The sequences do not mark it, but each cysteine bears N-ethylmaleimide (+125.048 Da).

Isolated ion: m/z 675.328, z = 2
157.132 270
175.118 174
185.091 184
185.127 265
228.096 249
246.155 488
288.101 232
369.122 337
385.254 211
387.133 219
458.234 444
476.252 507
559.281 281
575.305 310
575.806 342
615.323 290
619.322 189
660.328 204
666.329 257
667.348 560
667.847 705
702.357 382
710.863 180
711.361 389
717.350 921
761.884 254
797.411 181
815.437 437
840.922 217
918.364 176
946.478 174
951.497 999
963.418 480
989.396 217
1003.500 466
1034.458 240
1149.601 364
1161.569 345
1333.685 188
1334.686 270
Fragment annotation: b3-H2O (228.096); y5 (615.323); precursor-H2O++ (666.329); y6 (702.357); y7 (815.437); y8 (946.478); y9 (1003.500); y11 (1161.569)
Interpretation: STGTGMLSPHYAK 99%
PTMs: none | Monoisotopic mass: 1348.6445 Da | Share of listed intensity explained: 19% | Cleavages seen: 6 of 12 | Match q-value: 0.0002 | Neutral mass: 1348.641 Da | Residues whose order the peaks leave open: S1-T2, G3-T4, P9-K13

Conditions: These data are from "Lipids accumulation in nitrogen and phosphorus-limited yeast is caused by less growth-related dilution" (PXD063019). Species listed for the study: Yarrowia lipolytica and Rhodotorula toruloides. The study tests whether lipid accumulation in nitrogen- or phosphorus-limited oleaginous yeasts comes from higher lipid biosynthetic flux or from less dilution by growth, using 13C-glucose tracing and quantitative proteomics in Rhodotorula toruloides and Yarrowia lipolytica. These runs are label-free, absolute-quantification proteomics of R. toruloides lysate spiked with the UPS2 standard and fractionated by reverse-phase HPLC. Conditions of this sample: strain: IFO0880; material: cells; method: label-free data-dependent acquisition, Orbitrap Fusion Lumos. Digested with trypsin. Peptides were fragmented with HCD.